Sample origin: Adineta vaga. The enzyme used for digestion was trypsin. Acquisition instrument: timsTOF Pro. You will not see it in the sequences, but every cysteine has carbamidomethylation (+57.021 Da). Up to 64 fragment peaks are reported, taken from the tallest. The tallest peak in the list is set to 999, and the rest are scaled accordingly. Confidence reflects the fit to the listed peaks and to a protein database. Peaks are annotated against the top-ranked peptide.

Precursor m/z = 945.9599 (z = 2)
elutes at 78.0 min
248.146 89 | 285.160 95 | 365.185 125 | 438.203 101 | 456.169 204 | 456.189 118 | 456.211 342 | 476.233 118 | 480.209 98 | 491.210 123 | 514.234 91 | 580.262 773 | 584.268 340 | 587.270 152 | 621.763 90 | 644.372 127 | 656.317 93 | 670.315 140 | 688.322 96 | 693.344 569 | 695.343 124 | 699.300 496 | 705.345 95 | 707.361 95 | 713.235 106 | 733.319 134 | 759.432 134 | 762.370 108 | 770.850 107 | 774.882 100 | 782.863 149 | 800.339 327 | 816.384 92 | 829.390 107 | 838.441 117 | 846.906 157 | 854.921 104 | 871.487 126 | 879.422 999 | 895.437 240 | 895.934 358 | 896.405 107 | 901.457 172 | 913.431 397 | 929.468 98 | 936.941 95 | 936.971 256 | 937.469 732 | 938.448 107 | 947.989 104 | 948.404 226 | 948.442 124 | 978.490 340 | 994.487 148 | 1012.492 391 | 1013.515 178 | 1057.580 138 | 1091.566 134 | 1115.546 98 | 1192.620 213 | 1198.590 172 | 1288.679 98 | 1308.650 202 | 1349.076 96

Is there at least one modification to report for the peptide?
The answer is no.

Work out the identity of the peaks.
580.262 (y4), 693.344 (y5 +L), 879.422 (y6 +W), 978.490 (y7 +V), 1091.566 (y8 +L), 1192.620 (y9 +T), 846.906 (y14^2), 895.437 (y15^2 +P), 456.211 (b4), 584.268 (b6 +GA), 699.300 (b7 +D), 800.339 (b8 +T), 913.431 (b9 +L), 1012.492 (b10 +V), 1198.590 (b11 +W), 438.203 (b4-H2O), 896.405 (b9-NH3), 994.487 (b10-H2O), 936.941 (parent-H2O^2), 895.934 (y15^2 13C)

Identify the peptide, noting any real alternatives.
TPEQGADTLVWLCCLK
Chance of being right: 0.99

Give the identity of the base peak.
m/z 879.422: y6, the last 6 residues (WLCCLK), charge 1+.